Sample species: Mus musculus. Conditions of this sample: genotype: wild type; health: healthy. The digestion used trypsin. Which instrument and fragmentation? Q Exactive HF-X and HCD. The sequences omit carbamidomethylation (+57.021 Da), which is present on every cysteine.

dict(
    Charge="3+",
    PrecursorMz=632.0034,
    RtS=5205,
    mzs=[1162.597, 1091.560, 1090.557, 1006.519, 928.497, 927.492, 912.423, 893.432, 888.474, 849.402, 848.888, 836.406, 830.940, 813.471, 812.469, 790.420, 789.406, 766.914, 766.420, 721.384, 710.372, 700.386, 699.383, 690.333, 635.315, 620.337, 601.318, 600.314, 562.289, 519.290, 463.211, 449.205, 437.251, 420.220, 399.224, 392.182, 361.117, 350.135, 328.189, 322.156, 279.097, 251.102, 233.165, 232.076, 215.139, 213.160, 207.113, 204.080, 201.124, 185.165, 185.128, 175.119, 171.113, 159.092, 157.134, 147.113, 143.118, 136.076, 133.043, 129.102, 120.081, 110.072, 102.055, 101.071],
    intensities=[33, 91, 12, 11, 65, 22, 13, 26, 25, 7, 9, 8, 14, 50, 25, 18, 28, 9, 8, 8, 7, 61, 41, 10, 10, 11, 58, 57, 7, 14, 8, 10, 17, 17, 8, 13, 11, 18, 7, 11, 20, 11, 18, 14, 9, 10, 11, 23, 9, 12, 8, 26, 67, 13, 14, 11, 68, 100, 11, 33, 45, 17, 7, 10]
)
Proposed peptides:
1. FREWAVVLGDTTVTSGR	90%
Modifications: none
Chemical formula: C84H132N24O26
Theoretical neutral mass: 1892.9745 Da
Precursor error: +7.3 ppm
Cleavages seen: 10 of 16
From protein: SPRY domain-containing protein 4 (Spryd4, Q91WK1)
Protein positions: 71-87
Order taken from the database: F1-A5, T14-G16
Explained peaks: [(120.08, "imm F"), (789.41, "b6"), (893.43, "y9"), (175.12, "y1"), (888.47, "b7"), (420.22, "y4"), (519.29, "y5"), (159.09, "imm W"), (620.34, "y6"), (1006.52, "y10"), (690.33, "b5"), (721.38, "y7"), (836.41, "y8"), (102.06, "imm E")]
Probably co-isolated: VAYDLVYYVR (2+), giving b2 171.11, y3 437.25, b4 449.21, b5 562.29, y4 600.31, y5 699.38, y6 812.47, y7 927.49, y8 1090.56